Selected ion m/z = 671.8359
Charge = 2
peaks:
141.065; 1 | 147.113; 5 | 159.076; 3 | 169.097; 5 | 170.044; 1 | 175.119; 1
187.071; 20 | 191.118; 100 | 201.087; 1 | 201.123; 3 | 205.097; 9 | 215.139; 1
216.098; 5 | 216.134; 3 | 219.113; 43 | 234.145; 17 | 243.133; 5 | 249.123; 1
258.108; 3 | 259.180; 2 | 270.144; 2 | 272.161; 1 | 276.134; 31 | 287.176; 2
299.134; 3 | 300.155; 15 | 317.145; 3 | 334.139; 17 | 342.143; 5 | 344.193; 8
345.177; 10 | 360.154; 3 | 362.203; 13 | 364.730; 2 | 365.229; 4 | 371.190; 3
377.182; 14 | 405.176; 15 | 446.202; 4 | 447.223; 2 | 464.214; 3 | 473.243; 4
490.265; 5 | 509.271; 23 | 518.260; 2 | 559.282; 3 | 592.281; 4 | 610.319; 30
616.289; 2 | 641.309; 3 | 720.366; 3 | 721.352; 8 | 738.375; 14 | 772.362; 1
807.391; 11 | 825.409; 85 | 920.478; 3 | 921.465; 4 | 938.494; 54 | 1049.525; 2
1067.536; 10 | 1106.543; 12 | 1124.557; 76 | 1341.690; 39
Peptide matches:
  AFGELSQTFQSK 99%
Calculated monoisotopic mass: 1341.6565 Da | Cleavages seen: 10 of 11 | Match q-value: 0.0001 | Order not shown by the fragments: A1-F2
Fragment assignments:
147.11,y(1)
159.08,internal GE-CO
187.07,internal GE
191.12,a(2)
201.12,internal LS
205.10,internal FG
215.14,internal EL-CO
216.10,internal SQ
216.13,y(2)-H2O
219.11,b(2)
234.15,y(2)
243.13,internal EL
249.12,internal TF
276.13,b(3)
299.13,internal SQT-H2O
300.16,internal GEL
317.15,internal SQT
334.14,internal FGE
344.19,y(3)-H2O
345.18,y(3)-NH3
362.20,y(3)
377.18,a(4)
405.18,b(4)
447.22,internal FGEL
464.21,internal SQTF
490.27,a(5)
509.27,y(4)
518.26,b(5)
610.32,y(5)
720.37,y(6)-H2O
721.35,y(6)-NH3
738.38,y(6)
825.41,y(7)
920.48,y(8)-H2O
921.47,y(8)-NH3
938.49,y(8)
1049.53,y(9)-H2O
1067.54,y(9)
1106.54,y(10)-H2O
1124.56,y(10)

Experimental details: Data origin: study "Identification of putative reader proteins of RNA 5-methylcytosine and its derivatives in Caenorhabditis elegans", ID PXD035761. The specimen is from Caenorhabditis elegans. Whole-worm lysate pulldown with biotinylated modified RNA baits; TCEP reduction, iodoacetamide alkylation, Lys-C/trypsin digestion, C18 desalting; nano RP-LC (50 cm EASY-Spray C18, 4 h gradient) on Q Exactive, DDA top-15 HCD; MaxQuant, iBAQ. Experimental condition: material: whole worm lysate, RNA bait pulldown; time: gravid adult; medium: NGM plates with E. coli HB101. Digested with trypsin. The experiment used Q Exactive as its mass spectrometer. Peaks come from MaxQuant's processed lists, in which most multiply charged fragments are given as 1+.